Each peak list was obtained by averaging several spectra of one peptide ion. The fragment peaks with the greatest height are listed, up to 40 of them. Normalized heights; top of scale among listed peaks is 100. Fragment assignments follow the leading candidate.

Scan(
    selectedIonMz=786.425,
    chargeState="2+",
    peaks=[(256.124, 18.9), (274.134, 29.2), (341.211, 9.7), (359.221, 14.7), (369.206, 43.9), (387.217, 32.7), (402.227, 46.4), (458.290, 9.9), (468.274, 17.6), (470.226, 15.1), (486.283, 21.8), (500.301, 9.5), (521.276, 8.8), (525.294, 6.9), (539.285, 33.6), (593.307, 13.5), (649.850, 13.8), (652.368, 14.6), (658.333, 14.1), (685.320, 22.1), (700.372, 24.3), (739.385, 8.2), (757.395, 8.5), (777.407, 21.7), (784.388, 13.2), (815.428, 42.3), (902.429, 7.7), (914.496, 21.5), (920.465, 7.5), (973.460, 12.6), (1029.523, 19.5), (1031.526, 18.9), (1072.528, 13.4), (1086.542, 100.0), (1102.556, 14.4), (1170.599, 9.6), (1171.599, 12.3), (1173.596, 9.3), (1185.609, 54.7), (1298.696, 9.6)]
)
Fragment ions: {"256.124": "b3-H2O", "274.134": "b3", "359.221": "a4", "369.206": "b4-H2O", "387.217": "b4", "402.227": "y4", "458.290": "a5", "468.274": "b5-H2O", "486.283": "b5", "521.276": "y5-H2O", "525.294": "b6-H2O", "539.285": "y5", "593.307": "y11²⁺", "649.850": "y12²⁺", "652.368": "y6", "658.333": "b7", "700.372": "y13²⁺", "739.385": "b8-H2O", "757.395": "b8", "777.407": "precursor-H2O²⁺", "815.428": "y7", "914.496": "y8", "920.465": "b9", "1029.523": "y9", "1086.542": "y10", "1170.599": "b11", "1171.599": "b11 M+1", "1185.609": "y11", "1298.696": "y12"}
Leading candidate: TATIVGDVYIHPSAK (99%)
Theoretical neutral mass: 1570.8355 Da | Share of listed intensity explained: 82% | Backbone bonds with an ion: 10 of 14 | Order taken from the database: T1-A2, P12-K15

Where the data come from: Source species: Zea mays. The fragments were produced by CID.